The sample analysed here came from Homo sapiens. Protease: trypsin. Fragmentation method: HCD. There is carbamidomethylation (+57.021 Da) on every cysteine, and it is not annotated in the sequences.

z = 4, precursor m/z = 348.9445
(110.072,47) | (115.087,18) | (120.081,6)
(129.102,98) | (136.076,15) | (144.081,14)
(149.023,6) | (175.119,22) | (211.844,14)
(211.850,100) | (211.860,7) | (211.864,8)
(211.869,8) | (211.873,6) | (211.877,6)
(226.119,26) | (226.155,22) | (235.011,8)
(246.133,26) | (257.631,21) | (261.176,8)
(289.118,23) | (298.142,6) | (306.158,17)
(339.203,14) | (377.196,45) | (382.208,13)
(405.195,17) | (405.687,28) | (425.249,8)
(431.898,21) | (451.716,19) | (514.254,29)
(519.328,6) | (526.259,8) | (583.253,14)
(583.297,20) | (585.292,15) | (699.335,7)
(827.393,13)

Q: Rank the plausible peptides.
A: VKPQLQNAHAMR (99%)

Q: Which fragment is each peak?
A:
- H immonium, 110.072
- y1, 175.119
- y4++, 257.631
- y2, 306.158
- b6-NH3++, 339.203
- y3, 377.196
- y7-NH3++, 405.687
- y11+++, 431.898
- y4, 514.254
- y9-NH3++, 526.259
- y10++, 583.297
- y5, 585.292
- y6, 699.335
- y7, 827.393

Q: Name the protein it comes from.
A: Pogo transposable element with KRAB domain (POGK, Q9P215), residues 237 to 248.

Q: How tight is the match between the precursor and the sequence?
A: Error in ppm: +2.4 (calculated m/z 348.9437).